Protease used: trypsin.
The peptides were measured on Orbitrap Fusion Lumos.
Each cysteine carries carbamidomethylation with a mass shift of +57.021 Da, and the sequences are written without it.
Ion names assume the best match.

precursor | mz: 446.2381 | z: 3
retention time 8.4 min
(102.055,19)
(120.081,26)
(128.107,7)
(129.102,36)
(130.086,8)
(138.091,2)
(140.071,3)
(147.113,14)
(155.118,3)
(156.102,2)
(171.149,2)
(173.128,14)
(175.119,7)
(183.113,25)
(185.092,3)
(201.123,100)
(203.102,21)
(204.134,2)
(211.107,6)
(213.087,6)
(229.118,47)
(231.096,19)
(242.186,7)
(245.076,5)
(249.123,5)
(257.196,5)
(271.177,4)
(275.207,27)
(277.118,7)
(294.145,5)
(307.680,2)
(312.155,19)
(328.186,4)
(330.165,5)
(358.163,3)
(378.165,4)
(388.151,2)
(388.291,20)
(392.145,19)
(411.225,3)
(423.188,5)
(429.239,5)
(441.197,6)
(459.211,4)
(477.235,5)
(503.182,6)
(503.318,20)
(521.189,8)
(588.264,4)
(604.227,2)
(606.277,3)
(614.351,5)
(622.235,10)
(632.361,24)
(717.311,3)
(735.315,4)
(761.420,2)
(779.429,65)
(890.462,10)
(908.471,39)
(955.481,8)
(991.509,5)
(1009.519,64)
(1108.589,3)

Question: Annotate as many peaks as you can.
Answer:
| m/z | ion |
|---|---|
| 147.113 | y1 +K |
| 275.207 | y2 +K |
| 388.291 | y3 +L |
| 503.318 | y4 +D |
| 231.096 | b2 +ET |
| 378.165 | b3 +F |
| 477.235 | b4 +V |
| 606.277 | b5 +E |
| 129.102 | y1-H2O |
| 130.086 | y1-NH3 |
| 257.196 | y2-H2O |
| 213.087 | b2-H2O |
| 588.264 | b5-H2O |
| 102.055 | a1 |
| 203.102 | a2 |
| 358.163 | int. EID |
| 120.081 | Imm-F |

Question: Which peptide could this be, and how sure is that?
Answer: ETFVEIDDLKK
Confidence: 0.99

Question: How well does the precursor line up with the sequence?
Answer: m/z (calc) = 446.2380; error = +0.2 ppm.

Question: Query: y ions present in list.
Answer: y1, y2, y3 and y4.

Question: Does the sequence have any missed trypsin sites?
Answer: Uncut after K10; total 1.

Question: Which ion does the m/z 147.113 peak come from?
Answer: The signal at m/z 147.113 is annotated y1: the last residue (K), charge 1+.